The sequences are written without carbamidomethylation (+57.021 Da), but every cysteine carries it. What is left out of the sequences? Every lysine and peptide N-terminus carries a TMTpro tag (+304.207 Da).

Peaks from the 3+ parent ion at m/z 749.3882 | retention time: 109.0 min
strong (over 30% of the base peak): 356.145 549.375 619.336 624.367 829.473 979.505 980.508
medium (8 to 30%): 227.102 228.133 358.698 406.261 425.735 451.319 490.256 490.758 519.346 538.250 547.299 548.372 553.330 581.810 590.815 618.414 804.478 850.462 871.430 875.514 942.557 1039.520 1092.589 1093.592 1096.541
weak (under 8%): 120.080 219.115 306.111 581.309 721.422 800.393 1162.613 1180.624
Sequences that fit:
  TIVADAM[+15.9949]QGPAAYSDLFR (confidence 0.90)
PTMs: oxidation on M7 | Explained intensity: 15% | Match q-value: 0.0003 | Source protein: E3 ubiquitin-protein ligase RNF213 (RNF213, Q63HN8) | Organism: Homo sapiens
Ion assignments:
| m/z | ion |
|---|---|
| 1039.52 | y9 |
| 1096.54 | y10 |
| 804.48 | b5 |
| 875.51 | b6 |
| 871.43 | y7 |
| 406.26 | b1 |
| 618.41 | b3 |
| 519.35 | b2 |
| 800.39 | y6 |
| 120.08 | imm. F |

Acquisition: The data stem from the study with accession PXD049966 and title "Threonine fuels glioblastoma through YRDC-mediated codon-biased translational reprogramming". Organism(s): Homo sapiens. Conditions of this sample: strain: GSC456; material: glioblastoma stem cells; health: glioblastoma; fraction: 04. Proteolysis was carried out with trypsin. The instrument in this experiment was Orbitrap Fusion Lumos; ions were fragmented by HCD.